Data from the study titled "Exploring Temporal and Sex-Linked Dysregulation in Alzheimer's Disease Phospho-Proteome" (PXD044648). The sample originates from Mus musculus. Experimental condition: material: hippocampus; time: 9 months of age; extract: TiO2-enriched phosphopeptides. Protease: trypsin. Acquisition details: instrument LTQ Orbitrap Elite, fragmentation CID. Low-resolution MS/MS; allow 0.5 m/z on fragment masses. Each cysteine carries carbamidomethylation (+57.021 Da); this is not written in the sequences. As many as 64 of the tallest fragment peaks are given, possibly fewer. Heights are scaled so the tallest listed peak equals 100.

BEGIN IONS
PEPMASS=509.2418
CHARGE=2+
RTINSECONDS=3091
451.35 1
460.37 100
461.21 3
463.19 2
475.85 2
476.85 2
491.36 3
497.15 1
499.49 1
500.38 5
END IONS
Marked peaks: 460.37 precursor-98^2+; 500.38 precursor-18^2+
Top hit: RSVVS(ph)FDK (0.35); else RS(ph)VVSFDK (0.25); else something else (0.40)